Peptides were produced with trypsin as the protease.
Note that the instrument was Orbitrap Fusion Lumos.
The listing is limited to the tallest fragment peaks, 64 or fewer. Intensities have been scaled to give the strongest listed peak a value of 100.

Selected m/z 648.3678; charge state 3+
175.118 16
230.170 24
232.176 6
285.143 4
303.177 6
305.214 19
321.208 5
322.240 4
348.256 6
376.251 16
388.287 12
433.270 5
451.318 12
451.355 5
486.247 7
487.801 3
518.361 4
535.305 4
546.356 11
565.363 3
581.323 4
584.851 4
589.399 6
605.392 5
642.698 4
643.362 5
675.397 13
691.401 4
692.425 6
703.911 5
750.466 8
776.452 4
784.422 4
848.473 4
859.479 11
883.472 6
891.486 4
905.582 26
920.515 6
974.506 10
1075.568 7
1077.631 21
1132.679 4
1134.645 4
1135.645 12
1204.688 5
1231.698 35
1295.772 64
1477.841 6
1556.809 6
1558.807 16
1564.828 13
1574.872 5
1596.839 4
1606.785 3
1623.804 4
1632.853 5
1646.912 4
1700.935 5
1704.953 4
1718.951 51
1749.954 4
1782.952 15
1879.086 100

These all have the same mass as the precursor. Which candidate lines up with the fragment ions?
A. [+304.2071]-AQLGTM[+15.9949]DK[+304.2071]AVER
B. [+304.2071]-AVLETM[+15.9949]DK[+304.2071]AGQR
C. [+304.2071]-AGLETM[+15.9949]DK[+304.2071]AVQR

[+304.2071]-AGLETM[+15.9949]DK[+304.2071]AVQR, labeled C. Looking at matched b and y ions, we get 3 for A, 4 for B and 9 for C.

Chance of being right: 99%
Ion assignments: y1 (175.118); y2 (303.177); intact tag (305.214); a1 (348.256); b1 (376.251); b2 (433.270); a3 (518.361); b3 (546.356); b4 (675.397); b5 (776.452); y11^2 (784.422); b6-CH4SO (859.479); y5 (905.582); b7-CH4SO (974.506); y8-CH4SO (1204.688); b9-CH4SO (1477.841)